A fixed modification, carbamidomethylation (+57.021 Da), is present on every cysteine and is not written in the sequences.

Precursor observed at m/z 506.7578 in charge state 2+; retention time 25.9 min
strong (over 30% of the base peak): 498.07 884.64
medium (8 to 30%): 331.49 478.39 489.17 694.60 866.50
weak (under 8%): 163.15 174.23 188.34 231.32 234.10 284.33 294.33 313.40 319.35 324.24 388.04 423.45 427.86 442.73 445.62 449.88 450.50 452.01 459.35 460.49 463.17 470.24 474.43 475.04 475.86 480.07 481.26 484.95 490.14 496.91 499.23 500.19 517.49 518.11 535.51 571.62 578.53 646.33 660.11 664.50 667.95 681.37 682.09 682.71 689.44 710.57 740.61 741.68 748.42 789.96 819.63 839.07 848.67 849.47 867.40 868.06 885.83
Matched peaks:
m/z 331.49: y3
m/z 478.39: y4
m/z 694.60: y6
m/z 884.64: y7
m/z 319.35: b2
m/z 535.51: b4
m/z 682.71: b5
m/z 866.50: b7
m/z 460.49: y4-H2O
m/z 517.49: b4-H2O
m/z 664.50: b5-H2O
m/z 849.47: b7-NH3
m/z 498.07: precursor-H2O(2+)
m/z 867.40: b7 iso1
m/z 885.83: y7 iso1
Candidate sequences:
* KW[Trp->Kynurenin]SEFPSK 90%
Elemental formula: C47H69N11O14
Calculated monoisotopic mass: 1011.5025 Da
Precursor error: -1.5 ppm
Intensity explained: 66%
Bonds covered: 5 of 7
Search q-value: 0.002
Precursor neutral mass: 1011.501 Da
Residues the ladder does not order: S3-E4, P6-S7

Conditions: The origin of the sample is Arabidopsis thaliana. Conditions of this sample: material: plasma membrane fraction, GFP-trap co-immunoprecipitate. Digest: trypsin. Measured on LTQ Orbitrap Elite (CID). MS2 resolution: low (0.5 m/z tolerance).